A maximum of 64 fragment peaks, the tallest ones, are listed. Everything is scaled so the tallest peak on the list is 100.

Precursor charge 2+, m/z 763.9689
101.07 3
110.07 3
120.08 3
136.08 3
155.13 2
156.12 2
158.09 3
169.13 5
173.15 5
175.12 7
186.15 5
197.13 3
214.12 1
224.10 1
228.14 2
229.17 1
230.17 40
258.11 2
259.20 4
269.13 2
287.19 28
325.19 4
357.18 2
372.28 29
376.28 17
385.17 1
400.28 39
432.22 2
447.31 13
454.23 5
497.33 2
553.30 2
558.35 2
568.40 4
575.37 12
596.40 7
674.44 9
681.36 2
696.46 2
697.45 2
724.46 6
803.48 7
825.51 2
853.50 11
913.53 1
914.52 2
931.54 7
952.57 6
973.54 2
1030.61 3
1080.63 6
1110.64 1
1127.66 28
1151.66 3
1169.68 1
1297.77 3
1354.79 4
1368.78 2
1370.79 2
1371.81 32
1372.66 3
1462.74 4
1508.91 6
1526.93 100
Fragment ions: 376.28 (y1 +K[TMT6plex]) | 447.31 (y2 +A) | 575.37 (y3 +Q) | 674.44 (y4 +V) | 803.48 (y5 +E) | 931.54 (y6 +Q) | 1030.61 (y7 +V) | 1127.66 (y8 +P) | 287.19 (b1 +[TMT6plex]-G) | 400.28 (b2 +L) | 497.33 (b3 +P) | 596.40 (b4 +V) | 724.46 (b5 +Q) | 853.50 (b6 +E) | 952.57 (b7 +V) | 1080.63 (b8 +Q) | 1151.66 (b9 +A) | 558.35 (y3-NH3) | 913.53 (y6-H2O) | 914.52 (y6-NH3) | 1110.64 (y8-NH3) | 259.20 (a1) | 372.28 (a2) | 568.40 (a4) | 696.46 (a5) | 825.51 (a6) | 1526.93 (parent) | 169.13 (internal PV-CO) | 197.13 (internal PV) | 228.14 (internal VQ) | 258.11 (internal QE) | 325.19 (internal PVQ) | 357.18 (internal VQE) | 454.23 (internal PVQE) | 553.30 (internal PVQEV) | 681.36 (internal PVQEVQ) | 101.07 (Imm-Q) | 230.17 (tag ion)
Likeliest peptide: [TMT6plex]-GLPVQEVQAK[TMT6plex]
Certainty: near certain
Not ruled out: none
Modifications: a TMT 6/10/11-plex tag on the N-terminus and a TMT 6/10/11-plex tag on K10; Molecular formula: C63[13C]8H121N15[15N]2O19; Theoretical neutral mass: 1525.9234 Da; Precursor mass error: -0.1 ppm; Bond coverage: 9 of 9; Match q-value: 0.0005; Source protein: Isoleucine--tRNA ligase (ileS, Q0K7A0); Location: 121-130; Protein's organism: Cupriavidus necator; Observed mass: 1525.923 Da; Stretches of unproven order: none

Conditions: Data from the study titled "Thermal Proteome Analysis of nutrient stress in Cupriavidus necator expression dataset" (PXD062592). Taxon: Cupriavidus necator H16. The protease used was trypsin. Measurements were performed with Q Exactive as the instrument. Note that fragments of known charge are reported as if singly charged.